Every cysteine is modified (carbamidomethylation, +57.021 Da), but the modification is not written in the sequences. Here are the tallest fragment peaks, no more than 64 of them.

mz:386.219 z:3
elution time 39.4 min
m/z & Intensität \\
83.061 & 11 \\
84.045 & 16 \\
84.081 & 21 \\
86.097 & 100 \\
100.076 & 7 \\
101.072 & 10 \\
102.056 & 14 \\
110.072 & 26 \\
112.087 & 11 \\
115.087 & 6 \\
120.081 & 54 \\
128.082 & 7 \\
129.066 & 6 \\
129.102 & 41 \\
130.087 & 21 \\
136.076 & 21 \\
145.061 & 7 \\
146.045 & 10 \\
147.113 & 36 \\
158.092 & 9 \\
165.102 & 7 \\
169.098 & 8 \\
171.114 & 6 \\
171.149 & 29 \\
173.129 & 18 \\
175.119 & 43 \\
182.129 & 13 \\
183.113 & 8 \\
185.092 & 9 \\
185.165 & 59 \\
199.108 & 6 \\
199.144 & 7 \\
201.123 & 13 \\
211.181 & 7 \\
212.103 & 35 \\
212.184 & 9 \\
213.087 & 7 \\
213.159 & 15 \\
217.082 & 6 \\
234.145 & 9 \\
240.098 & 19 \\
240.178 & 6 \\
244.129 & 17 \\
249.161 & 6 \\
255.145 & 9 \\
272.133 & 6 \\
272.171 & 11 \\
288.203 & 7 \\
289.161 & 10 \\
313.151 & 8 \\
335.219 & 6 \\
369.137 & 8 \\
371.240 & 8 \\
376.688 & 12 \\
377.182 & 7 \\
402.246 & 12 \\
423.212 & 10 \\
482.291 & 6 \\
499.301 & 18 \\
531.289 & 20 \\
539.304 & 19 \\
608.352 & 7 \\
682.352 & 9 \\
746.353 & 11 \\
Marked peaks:
m/z 147.11: y1+
m/z 234.15: y2+
m/z 746.35: y6+
m/z 423.21: y7++
m/z 213.16: b2+
m/z 129.10: y1-H2O+
m/z 130.09: y1-NH3+
m/z 682.35: y6-CH4SO+
m/z 185.17: a2+
m/z 84.05: Imm-E-H2O
m/z 84.08: Imm-K-NH3
m/z 86.10: Imm-L/I
m/z 102.06: Imm-E
m/z 110.07: Imm-H
Best hit: VIVVM[+15.9949]EHVSK
Match probability: 99%
PTMs: oxidation on M5; Backbone bonds with an ion: 5 of 9; Precursor neutral mass: 1155.635 Da; Order not fixed by the main ion series: V1-I2, M5-V8

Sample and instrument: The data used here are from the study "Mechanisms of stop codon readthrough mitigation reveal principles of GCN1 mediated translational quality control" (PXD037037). The study covers Caenorhabditis elegans and Homo sapiens. The proteins had been digested by trypsin. The mass spectrometer used was Q Exactive HF, with HCD as the fragmentation method.